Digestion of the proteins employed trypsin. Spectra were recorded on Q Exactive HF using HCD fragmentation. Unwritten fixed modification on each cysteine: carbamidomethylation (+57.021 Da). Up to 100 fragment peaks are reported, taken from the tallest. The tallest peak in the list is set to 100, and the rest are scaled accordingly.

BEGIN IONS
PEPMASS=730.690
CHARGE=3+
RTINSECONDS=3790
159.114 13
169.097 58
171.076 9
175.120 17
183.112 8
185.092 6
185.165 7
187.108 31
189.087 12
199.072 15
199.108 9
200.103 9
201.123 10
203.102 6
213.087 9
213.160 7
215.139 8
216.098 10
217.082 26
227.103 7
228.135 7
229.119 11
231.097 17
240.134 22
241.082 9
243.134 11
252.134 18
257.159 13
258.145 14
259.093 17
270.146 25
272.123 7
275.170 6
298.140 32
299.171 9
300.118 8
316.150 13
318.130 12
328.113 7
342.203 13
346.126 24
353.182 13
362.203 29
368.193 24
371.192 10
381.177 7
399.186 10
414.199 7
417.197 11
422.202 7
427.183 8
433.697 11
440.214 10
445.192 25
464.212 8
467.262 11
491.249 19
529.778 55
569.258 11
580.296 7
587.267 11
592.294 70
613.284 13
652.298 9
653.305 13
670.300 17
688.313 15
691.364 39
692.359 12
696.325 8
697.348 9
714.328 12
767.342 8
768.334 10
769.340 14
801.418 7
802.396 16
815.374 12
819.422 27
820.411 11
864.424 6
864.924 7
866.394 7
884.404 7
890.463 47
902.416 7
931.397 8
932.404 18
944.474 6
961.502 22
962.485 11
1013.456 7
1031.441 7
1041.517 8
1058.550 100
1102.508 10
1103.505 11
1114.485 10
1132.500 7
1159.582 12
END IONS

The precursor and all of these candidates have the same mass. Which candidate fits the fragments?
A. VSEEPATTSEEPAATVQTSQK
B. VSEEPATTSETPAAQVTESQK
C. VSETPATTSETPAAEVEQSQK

B. Ion matches (b and y): 13 for A, 21 for B and 5 for C.

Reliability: 99%
Assigned peaks: [(1058.550, "y10+"), (592.294, "y5+"), (169.097, "b2-H2O+"), (529.778, "y10++"), (890.463, "y8+"), (691.364, "y6+"), (298.140, "b3-H2O+"), (187.108, "b2+"), (362.203, "y3+"), (819.422, "y7+"), (217.082, "internal SE"), (270.146, "internal PAT"), (445.192, "b4+"), (346.126, "internal SEE"), (368.193, "internal PAAQ"), (240.134, "internal PAA"), (961.502, "y9+"), (491.249, "y4+"), (252.134, "internal PAT-H2O"), (259.093, "internal EE"), (231.097, "internal ET"), (802.396, "y7-NH3+"), (199.072, "internal SE-H2O"), (258.145, "y2-NH3+"), (316.150, "b3+"), (257.159, "y2-H2O+"), (159.114, "a2+"), (613.284, "b6+"), (815.374, "b8+"), (1159.582, "y11+"), (714.328, "b7+"), (189.087, "internal TS"), (318.130, "internal TSE"), (467.262, "internal PAAQV"), (417.197, "a4+"), (587.267, "internal PATTSE"), (399.186, "internal EPAT"), (201.123, "internal VT"), (216.098, "internal SQ"), (1114.485, "b11-H2O+"), (371.192, "internal PATT"), (213.087, "internal ET-H2O"), (200.103, "internal AQ"), (241.082, "internal EE-H2O"), (199.108, "internal TP"), (171.076, "internal TS-H2O"), (299.171, "internal AQV"), (1041.517, "y10-NH3+"), (427.183, "b4-H2O+"), (696.325, "b7-H2O+"), (300.118, "internal TSE-H2O"), (183.112, "internal VT-H2O"), (864.924, "y17-NH3++"), (1013.456, "b10-H2O+"), (228.135, "internal QV"), (801.418, "y7-H2O+"), (227.103, "internal EP"), (328.113, "internal SEE-H2O"), (884.404, "b9-H2O+"), (1132.500, "b11+"), (902.416, "b9+"), (580.296, "y11++"), (1031.441, "b10+"), (185.092, "internal TT-H2O"), (864.424, "y17-H2O++"), (275.170, "y2+"), (203.102, "internal TT"), (944.474, "y9-NH3+")]